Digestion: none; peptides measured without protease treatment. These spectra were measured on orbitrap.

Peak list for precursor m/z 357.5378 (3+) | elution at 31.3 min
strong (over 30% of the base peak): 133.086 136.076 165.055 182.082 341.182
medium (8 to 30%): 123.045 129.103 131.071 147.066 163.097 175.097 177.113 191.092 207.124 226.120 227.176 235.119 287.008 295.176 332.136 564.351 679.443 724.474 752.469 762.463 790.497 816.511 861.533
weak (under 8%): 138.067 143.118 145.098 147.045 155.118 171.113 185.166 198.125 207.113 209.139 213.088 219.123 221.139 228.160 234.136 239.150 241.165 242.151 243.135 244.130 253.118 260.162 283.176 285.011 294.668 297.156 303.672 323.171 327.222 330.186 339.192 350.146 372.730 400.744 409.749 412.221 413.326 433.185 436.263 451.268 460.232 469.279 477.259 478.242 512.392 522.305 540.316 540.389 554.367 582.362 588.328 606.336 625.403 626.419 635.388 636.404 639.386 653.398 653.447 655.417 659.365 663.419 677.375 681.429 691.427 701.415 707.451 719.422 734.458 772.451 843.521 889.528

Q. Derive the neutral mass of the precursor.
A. Neutral mass: 1069.592 Da; formula: (m/z − 1.00728) × 3.

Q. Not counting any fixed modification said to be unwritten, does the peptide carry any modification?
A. No modifications to list.

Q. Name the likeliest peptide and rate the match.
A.
- HPDKKIVAY	99%

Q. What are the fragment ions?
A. 182.082 is y1 +Y; 253.118 is y2 +A; 235.119 is b2 +HP; 350.146 is b3 +D; 478.242 is b4 +K; 606.336 is b5 +K; 303.672 is b5²⁺; 719.422 is b6 +I; 409.749 is b7²⁺ +V; 889.528 is b8 +A; 332.136 is b3-H2O; 460.232 is b4-H2O; 588.328 is b5-H2O; 294.668 is b5-H2O²⁺; 701.415 is b6-H2O; 400.744 is b7-H2O²⁺; 436.263 is b8-H2O²⁺; 207.124 is a2; 691.427 is a6; 861.533 is a8; 341.182 is PDK internal; 469.279 is PDKK internal; 582.362 is PDKKI internal; 681.429 is PDKKIV internal; 136.076 is immonium Y

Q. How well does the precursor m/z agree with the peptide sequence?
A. Theory gives m/z 357.5380; the error is then -0.4 ppm.